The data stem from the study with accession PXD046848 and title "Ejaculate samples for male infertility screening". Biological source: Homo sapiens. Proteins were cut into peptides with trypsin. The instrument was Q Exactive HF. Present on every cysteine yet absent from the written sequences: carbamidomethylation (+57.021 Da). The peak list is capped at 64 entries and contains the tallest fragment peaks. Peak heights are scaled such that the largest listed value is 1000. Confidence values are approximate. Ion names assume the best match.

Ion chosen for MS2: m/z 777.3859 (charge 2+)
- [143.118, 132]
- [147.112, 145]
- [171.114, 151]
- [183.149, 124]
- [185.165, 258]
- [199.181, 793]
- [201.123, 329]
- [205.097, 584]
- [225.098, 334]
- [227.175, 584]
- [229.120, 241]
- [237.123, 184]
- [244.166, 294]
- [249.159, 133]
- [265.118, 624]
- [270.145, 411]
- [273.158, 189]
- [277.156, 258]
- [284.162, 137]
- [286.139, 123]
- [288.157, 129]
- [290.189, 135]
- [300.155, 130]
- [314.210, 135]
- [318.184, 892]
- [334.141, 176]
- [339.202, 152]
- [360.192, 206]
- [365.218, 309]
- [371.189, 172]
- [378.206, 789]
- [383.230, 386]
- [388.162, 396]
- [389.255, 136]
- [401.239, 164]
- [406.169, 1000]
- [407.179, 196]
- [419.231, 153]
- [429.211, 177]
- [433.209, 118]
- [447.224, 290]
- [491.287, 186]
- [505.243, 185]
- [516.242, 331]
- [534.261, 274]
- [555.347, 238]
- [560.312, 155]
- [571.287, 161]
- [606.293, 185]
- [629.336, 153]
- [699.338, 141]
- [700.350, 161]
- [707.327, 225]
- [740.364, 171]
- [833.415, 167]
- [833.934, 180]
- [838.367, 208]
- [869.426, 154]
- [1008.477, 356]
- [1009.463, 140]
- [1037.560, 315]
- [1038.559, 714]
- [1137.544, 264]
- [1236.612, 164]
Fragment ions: 406.17 y3 +HSY | 505.24 y4 +V | 606.29 y5 +T | 707.33 y6 +T | 838.37 y7 +M | 1008.48 y9 +GL | 1137.54 y10 +E | 1236.61 y11 +V | 205.10 b2 +FG | 318.18 b3 +I | 388.16 y3-H2O | 290.19 a3 | 286.14 internal VEG | 300.16 internal EGL | 334.14 internal MTT | 433.21 internal MTTV
First choice: FGIVEGLMTTVHSY
P(correct): 99%
Modifications: none
Elemental formula: C71H108N16O21S
Theoretical neutral mass: 1552.7596 Da
Bonds covered: 9 of 13
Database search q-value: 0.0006
Protein match: Glyceraldehyde-3-phosphate dehydrogenase, testis-specific (GAPDHS, O14556)
Residues: 240-253
Observed mass: 1552.757 Da
Order not shown by the fragments: F1-G2, G6-L7, H12-Y14